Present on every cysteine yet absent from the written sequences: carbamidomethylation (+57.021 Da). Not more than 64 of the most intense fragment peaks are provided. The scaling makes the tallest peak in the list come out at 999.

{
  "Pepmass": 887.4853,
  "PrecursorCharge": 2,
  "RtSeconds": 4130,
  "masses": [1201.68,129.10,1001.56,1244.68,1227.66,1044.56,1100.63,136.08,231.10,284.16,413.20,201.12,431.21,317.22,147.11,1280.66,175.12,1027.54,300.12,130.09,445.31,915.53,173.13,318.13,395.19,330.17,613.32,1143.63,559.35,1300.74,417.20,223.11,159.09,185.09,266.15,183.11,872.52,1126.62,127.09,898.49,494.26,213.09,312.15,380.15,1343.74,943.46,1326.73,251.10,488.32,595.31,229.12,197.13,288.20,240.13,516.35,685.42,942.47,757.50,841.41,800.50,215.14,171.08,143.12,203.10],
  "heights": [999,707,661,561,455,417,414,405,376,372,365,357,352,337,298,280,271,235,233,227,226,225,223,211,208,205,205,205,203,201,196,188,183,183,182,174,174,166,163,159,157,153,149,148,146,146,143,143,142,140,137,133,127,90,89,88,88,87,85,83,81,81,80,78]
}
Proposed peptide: LSTEVTVEDQLAK(carb)GLK
Match probability: 85%
Close rivals: none close
Calculated monoisotopic mass: 1772.9520 Da | Precursor error: +2.3 ppm | Share of listed intensity explained: 57% | Backbone bonds with an ion: 11 of 15 | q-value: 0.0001 | Organism: Dreissena polymorpha | Measured neutral mass: 1772.956 Da | Order taken from the database: L1-S2, T3-E4, Q10-L11, G14-L15
Matched peaks: 129.10: y1-H2O+; 130.09: y1-NH3+; 147.11: y1+; 173.13: a2+; 183.11: b2-H2O+; 201.12: b2+; 203.10: int(TE-CO); 213.09: int(TE-H2O); 229.12: int(EV); 231.10: int(TE); 284.16: b3-H2O+; 300.12: int(STE-H2O); 312.15: int(TEV-H2O); 317.22: y3+; 318.13: int(STE); 330.17: int(TEV); 413.20: b4-H2O+; 417.20: int(STEV); 431.21: b4+; 488.32: y4+; 559.35: y5+; 613.32: b6-H2O+; 800.50: y7+; 898.49: y8-NH3+; 915.53: y8+; 1027.54: y9-NH3+; 1044.56: y9+; 1126.62: y10-NH3+; 1143.63: y10+; 1227.66: y11-NH3+; 1244.68: y11+; 1326.73: y12-NH3+; 1343.74: y12+

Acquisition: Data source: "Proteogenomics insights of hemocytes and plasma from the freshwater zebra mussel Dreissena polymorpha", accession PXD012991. Material from Dreissena polymorpha was analysed. Proteins run briefly into SDS-PAGE, excised as a single band, trypsin digested; peptides analysed by LC-MS/MS on a Q Exactive HF. Digested with trypsin.